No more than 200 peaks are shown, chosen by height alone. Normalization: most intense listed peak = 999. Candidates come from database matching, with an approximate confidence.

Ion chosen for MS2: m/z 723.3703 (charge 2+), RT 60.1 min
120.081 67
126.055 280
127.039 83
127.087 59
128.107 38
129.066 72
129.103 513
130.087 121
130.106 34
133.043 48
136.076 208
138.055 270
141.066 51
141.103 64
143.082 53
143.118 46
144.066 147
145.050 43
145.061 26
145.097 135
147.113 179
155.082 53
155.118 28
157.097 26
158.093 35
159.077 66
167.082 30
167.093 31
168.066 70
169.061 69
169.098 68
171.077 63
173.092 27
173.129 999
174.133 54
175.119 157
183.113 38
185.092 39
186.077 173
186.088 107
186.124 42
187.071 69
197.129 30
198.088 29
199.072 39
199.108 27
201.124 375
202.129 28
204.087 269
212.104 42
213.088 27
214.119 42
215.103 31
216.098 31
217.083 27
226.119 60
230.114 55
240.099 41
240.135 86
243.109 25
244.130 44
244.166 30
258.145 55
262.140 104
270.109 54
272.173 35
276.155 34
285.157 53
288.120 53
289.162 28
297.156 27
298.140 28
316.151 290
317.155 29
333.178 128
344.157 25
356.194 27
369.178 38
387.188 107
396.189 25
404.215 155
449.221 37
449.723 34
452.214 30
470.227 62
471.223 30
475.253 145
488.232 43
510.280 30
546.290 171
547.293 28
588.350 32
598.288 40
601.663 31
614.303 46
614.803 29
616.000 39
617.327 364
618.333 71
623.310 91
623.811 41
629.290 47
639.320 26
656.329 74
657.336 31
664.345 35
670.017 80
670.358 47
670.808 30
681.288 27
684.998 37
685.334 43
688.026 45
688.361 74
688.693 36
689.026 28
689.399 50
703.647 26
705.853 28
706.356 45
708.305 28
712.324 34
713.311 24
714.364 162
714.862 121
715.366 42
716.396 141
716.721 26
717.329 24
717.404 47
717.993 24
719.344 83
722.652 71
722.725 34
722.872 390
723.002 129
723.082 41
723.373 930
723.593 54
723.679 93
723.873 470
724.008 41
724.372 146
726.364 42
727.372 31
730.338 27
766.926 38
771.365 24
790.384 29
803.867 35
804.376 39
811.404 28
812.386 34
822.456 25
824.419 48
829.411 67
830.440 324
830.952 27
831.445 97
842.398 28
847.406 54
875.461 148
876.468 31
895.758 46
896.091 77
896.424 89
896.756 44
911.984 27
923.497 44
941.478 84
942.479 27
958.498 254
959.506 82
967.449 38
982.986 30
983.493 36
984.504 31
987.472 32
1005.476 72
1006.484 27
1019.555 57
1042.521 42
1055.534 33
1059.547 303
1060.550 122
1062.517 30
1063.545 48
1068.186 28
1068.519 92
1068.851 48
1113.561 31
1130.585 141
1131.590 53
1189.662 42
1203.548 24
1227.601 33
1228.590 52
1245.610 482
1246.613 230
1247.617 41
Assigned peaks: y1 = 147.113; y2 = 262.140; y3 = 333.178; y4 = 404.215; y5 = 475.253; y6 = 546.290; y7 = 617.327; y8 = 716.396; y9 = 830.440; y10 = 958.498; y11 = 1059.547; y12 = 1130.585; y13 = 1245.610; y13 2+ = 623.310; b2 = 201.124; b3 = 316.151; b4 = 387.188; b5 = 488.232; b7 = 730.338; b8 = 829.411; b11 = 1042.521; b12 = 1113.561; y1-H2O = 129.103; y1-NH3 = 130.087; y2-H2O = 244.130; y10-NH3 = 941.478; y13-H2O = 1227.601; y13-NH3 = 1228.590; y13-H2O 2+ = 614.303; b2-H2O = 183.113; b3-H2O = 298.140; b4-H2O = 369.178; b5-H2O = 470.227; b6-H2O = 598.288; b7-H2O = 712.324; b7-NH3 = 713.311; b8-H2O = 811.404; b8-NH3 = 812.386; a2 = 173.129; precursor-H2O 2+ = 714.364; internal AA = 143.082; internal AT-CO = 145.097; internal AT-H2O = 155.082; internal DA-CO = 159.077; internal AT = 173.092; internal NV-CO = 186.124; internal DA = 187.071; internal TQ-H2O = 212.104; internal NV = 214.119; internal VD = 215.103; internal TQ = 230.114; internal QN = 243.109; internal DAT-H2O = 270.109; internal NVA = 285.157; internal DAT = 288.120; internal TQN = 344.157; internal NVAA = 356.194; y1-H2O M+1 = 130.106; a2 M+1 = 174.133; b2 M+1 = 202.129; b3 M+1 = 317.155; y6 M+1 = 547.293; y13-H2O 2+ M+1 = 614.803; y7 M+1 = 618.333; y13 2+ M+1 = 623.811; precursor-H2O 2+ M+1 = 714.862; precursor-H2O 2+ M+2 = 715.366; y8 M+1 = 717.404; y9 M+1 = 831.445; y10-NH3 M+1 = 942.479; y10 M+1 = 959.506; y11 M+1 = 1060.550; y12 M+1 = 1131.590; y13 M+1 = 1246.613; y13 M+2 = 1247.617
First choice: TVDATQNVAAAAADK
Conf.: very high, 99%
Error: +7.1 ppm
Cleavages seen: 13 of 14
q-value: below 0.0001

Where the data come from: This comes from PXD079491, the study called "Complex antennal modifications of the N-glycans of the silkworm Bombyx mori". The sample was obtained from Bombyx mori. The study characterises the N-glycome and N-glycoproteome of the silkworm Bombyx mori larvae and pupae, including virus-susceptible and virus-resistant strains, and finds glucuronylated and phosphorylcholine-modified glycans. The deposited run is a HILIC-enriched tryptic glycopeptide sample used to identify which proteins carry these glycans. Silkworm proteins, HILIC-enriched and trypsin-digested in solution (or gel bands in-gel digested), run on an Ultimate 3000 nano-HPLC with PepMap precolumn and a Q Exactive HF by LC-MS/MS. Protease for the digest: trypsin. Acquisition details: instrument Q Exactive HF, fragmentation HCD.